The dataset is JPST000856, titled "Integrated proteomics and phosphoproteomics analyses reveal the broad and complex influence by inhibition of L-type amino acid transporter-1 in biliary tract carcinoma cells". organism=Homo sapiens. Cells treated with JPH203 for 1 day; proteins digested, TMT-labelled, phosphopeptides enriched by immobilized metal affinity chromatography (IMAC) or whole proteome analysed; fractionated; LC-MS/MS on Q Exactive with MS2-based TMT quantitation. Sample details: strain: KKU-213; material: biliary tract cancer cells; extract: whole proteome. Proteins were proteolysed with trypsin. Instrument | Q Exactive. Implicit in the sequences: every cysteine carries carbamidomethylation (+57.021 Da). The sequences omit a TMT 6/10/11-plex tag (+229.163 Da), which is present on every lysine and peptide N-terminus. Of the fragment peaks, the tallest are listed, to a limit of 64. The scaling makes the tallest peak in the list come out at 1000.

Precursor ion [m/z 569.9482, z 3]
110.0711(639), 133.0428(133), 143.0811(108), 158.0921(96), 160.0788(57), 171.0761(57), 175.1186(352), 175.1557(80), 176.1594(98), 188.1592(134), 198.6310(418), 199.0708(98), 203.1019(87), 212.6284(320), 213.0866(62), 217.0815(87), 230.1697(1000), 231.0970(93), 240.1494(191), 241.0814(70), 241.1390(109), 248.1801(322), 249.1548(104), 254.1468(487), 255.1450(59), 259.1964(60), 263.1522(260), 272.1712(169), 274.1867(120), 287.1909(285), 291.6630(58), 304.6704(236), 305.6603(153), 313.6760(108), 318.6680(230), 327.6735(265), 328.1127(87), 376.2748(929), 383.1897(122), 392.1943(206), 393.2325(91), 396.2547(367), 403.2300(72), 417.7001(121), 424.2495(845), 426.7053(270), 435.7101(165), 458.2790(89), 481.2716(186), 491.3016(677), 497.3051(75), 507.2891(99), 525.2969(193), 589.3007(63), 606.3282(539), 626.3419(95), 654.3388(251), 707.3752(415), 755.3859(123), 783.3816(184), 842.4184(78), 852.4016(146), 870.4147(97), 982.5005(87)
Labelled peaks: 376.2748 [y1 +K] | 491.3016 [y2 +D] | 606.3282 [y3 +N(+0.98)] | 707.3752 [y4 +T] | 287.1909 [b1 +G] | 424.2495 [b2 +H] | 212.6284 [b2^2+] | 525.2969 [b3 +T] | 263.1522 [b3^2+] | 654.3388 [b4 +E] | 327.6735 [b4^2+] | 783.3816 [b5 +E] | 392.1943 [b5^2+] | 870.4147 [b6 +S] | 435.7101 [b6^2+] | 589.3007 [y3-NH3] | 507.2891 [b3-H2O] | 254.1468 [b3-H2O^2+] | 318.6680 [b4-H2O^2+] | 383.1897 [b5-H2O^2+] | 852.4016 [b6-H2O] | 426.7053 [b6-H2O^2+] | 259.1964 [a1] | 396.2547 [a2] | 497.3051 [a3] | 626.3419 [a4] | 755.3859 [a5] | 842.4184 [a6] | 199.0708 [internal-ES-H2O] | 203.1019 [internal-TE-CO] | 213.0866 [internal-TE-H2O] | 217.0815 [internal-ES] | 231.0970 [internal-TE] | 110.0711 [imm. H] | 230.1697 [intact tag]
Peptide: GHTEESMTN(+0.98)DK, probability 99%
Calculated mass: 1706.8187 Da | Mass error: +2.4 ppm | Explained intensity: 71% | Bond coverage: 10 of 10 | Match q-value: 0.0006 | From protein: Proliferation marker protein Ki-67 (MKI67, P46013) | Organism: Homo sapiens | Neutral mass: 1706.823 Da